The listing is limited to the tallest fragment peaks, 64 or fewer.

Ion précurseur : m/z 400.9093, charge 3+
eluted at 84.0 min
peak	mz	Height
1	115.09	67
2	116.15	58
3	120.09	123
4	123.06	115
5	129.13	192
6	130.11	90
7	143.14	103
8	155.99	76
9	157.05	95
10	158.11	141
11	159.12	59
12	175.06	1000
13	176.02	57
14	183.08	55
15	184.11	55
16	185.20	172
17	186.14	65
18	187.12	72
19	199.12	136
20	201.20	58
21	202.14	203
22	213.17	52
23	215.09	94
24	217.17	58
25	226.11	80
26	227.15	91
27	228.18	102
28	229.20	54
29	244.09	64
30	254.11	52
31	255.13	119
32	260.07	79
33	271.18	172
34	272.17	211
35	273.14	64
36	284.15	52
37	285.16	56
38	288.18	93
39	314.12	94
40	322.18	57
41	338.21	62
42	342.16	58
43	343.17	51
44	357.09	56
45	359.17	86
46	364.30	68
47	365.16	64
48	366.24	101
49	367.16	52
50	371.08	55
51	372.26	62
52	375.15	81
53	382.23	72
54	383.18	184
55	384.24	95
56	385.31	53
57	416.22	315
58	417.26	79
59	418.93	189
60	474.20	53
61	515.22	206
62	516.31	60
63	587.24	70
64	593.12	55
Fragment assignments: y1-18 = 157.05, y1-17 = 158.11, y1 = 175.06, b2 = 260.07, y2-17 = 271.18, y2 = 288.18, y3 = 359.17, b3 = 375.15, y4 = 416.22, y4 13C = 417.26, b4 = 474.20, y5 = 515.22, y5 13C = 516.31
Rank 1: MKDVVIVGALR, probability 99%
Modified residues: none
Calculated mass: 1199.7060 Da
Cleavages seen: 8 of 10
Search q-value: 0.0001
Protein match: Probable acetyl-CoA acetyltransferase (yqeF, Q46939)
Taxon: Escherichia coli

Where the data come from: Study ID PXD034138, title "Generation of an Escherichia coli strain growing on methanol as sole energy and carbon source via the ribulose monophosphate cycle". The origin of the sample is Escherichia coli. Sample details: material: cells. Proteins were proteolysed with trypsin. The spectra were recorded on Orbitrap Fusion Lumos. Fragments were measured at unit resolution, so match them within 0.5 m/z.